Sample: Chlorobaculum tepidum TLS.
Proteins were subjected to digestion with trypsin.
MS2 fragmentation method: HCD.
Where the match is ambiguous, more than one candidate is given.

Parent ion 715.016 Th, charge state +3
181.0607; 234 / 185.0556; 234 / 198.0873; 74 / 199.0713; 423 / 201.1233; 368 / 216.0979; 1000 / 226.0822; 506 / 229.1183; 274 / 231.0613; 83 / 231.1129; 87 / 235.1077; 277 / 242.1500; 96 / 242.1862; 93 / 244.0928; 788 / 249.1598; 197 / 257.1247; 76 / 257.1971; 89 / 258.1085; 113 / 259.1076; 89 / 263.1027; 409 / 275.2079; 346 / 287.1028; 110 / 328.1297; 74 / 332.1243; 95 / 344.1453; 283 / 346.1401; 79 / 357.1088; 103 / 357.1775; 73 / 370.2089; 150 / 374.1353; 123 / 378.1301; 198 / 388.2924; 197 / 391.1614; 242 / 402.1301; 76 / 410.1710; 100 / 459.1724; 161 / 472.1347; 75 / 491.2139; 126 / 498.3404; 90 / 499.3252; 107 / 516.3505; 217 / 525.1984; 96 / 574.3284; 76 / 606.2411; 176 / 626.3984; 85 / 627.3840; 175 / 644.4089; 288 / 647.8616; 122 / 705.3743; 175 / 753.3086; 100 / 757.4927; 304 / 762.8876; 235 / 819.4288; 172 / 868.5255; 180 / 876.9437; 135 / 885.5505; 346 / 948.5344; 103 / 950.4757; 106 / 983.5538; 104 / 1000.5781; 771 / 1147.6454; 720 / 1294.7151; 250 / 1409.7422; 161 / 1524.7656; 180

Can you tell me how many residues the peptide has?
17 residues in total.

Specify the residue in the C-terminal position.
Lysine (K)

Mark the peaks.
- 201.1233: DL-CO internal
- 216.0979: a2
- 226.0822: b2-H2O
- 229.1183: DL internal
- 231.0613: DD internal
- 235.1077: FD-CO internal
- 242.1500: QL internal
- 242.1862: LK internal
- 244.0928: b2
- 257.1247: QQ internal
- 257.1971: y2-H2O
- 263.1027: FD internal
- 275.2079: y2
- 344.1453: DLD internal
- 357.1775: DQL internal
- 370.2089: QLQ internal
- 374.1353: b3-NH3
- 378.1301: DDF internal
- 388.2924: y3
- 391.1614: b3
- 410.1710: DFF internal
- 459.1724: DLDD internal
- 491.2139: FDLD internal
- 498.3404: y4-H2O
- 499.3252: y4-NH3
- 516.3505: y4
- 525.1984: DDFF internal
- 574.3284: y9²⁺
- 627.3840: y5-NH3
- 644.4089: y5
- 647.8616: y10²⁺
- 705.3743: y11²⁺
- 757.4927: y6
- 762.8876: y12²⁺
- 819.4288: y13²⁺
- 868.5255: y7-NH3
- 876.9437: y14²⁺
- 885.5505: y7
- 950.4757: y15²⁺
- 983.5538: y8-NH3
- 1000.5781: y8
- 1147.6454: y9
- 1294.7151: y10
- 1409.7422: y11
- 1524.7656: y12

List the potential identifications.
NEFDLDDFFDQLQQLKK (99%)

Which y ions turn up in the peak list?
y2, y3, y4, y5, y6, y7, y8, y9, y10, y11, y12, y13, y14 and y15.